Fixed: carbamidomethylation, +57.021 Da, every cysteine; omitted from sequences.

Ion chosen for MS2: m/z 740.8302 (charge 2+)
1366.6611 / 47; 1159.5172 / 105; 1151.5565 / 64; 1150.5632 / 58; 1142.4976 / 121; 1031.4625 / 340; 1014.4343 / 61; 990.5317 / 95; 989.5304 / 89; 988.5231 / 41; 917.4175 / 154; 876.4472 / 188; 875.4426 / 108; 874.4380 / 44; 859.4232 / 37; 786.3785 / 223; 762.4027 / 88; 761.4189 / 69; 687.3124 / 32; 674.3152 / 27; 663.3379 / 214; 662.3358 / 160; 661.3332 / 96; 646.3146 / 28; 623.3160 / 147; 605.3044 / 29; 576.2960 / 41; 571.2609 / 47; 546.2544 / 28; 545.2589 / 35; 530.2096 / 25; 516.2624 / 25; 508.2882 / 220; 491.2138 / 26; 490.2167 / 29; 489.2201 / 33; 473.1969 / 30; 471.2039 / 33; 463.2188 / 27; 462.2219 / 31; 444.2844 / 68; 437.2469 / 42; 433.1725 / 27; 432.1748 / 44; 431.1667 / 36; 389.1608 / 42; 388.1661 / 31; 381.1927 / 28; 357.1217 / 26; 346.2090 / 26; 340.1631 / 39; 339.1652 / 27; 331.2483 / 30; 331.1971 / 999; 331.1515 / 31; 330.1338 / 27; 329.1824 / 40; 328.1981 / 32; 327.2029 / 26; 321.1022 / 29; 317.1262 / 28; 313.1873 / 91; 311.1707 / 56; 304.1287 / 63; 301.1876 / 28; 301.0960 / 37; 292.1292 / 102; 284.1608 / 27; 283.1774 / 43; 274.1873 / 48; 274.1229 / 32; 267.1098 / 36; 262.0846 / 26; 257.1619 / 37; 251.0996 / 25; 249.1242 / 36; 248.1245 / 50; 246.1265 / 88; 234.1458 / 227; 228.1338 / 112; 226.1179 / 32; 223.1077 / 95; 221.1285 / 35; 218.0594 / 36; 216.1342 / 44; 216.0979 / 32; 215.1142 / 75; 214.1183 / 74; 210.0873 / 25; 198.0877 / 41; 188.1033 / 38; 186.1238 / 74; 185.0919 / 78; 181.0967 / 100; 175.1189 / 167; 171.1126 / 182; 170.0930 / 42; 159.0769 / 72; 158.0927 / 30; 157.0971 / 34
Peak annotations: y1 175.12 | y2 274.19 | y3 437.25 | y4 508.29 | y5 623.32 | y6 786.38 | y7 917.42 | y8 1031.46 | y9 1159.52 | b2 159.08 | y1-NH3 158.09 | y2-NH3 257.16 | y5-H2O 605.30 | y8-NH3 1014.43 | y9-NH3 1142.50 | y9-H2O++ 571.26 | b3-H2O 304.13 | b4-NH3 433.17
Best hit: ASYQNMYDAYVR, 99%
Modified residues: none
Calculated monoisotopic mass: 1479.6453 Da
Intensity explained: 26%
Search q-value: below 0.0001
Protein: Proline--tRNA ligase (proS, Q1LIQ4)
Protein positions: 172-183
Order not fixed by the main ion series: A1-S2

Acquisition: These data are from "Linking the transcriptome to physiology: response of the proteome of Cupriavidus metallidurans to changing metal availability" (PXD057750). Species: Cupriavidus metallidurans CH34. The sample: medium: Tris-buffered mineral salt medium with sodium gluconate. The digestion used trypsin. For these measurements the instrument was Orbitrap Exploris 480 and fragmentation was done by HCD.